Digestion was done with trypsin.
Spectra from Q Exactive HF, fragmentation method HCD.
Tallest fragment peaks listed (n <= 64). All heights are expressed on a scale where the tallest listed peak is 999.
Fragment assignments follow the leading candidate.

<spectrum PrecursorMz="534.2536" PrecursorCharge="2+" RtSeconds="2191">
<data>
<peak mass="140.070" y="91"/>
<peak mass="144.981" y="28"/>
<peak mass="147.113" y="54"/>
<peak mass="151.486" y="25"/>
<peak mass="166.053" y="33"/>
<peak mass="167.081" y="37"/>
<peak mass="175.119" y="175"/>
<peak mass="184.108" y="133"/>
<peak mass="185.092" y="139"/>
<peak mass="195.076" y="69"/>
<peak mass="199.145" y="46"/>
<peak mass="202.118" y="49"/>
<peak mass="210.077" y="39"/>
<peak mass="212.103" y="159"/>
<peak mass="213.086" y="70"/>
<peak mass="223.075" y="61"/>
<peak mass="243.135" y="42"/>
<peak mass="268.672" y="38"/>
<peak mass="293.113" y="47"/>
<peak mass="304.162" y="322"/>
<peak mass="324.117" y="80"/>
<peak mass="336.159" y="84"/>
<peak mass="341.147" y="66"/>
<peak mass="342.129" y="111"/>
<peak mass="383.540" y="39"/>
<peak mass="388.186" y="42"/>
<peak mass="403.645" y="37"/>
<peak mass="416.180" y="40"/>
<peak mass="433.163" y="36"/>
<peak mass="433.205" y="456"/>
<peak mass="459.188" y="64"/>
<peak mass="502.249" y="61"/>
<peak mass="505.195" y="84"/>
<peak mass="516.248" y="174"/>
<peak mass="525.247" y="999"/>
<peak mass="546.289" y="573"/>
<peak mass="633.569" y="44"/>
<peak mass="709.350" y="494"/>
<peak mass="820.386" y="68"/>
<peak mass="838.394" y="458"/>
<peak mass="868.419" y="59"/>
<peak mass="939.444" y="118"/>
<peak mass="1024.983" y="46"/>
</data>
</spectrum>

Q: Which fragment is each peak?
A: y1 175.119, y2 304.162, y3 433.205, y4 546.289, y5 709.350, y6 838.394, y7 939.444, y3-NH3 416.180, y6-H2O 820.386, b2-H2O 212.103, b2-NH3 213.086, b3-H2O 341.147, b3-NH3 342.129, b4-NH3 505.195, a2 202.118, p-H2O(2+) 525.247, internal LE 243.135, internal EY 293.113

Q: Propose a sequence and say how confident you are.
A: QTEYLEER
Reliability: 0.99

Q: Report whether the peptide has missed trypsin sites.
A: None.

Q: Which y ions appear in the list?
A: y1, y2, y3, y4, y5, y6 and y7.

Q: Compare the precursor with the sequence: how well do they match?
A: Expected m/z 534.2538; deviation -0.4 ppm.

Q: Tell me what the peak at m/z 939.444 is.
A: The peak at m/z 939.444 is the ion y7, which here means the last 7 residues (TEYLEER), charge 1+.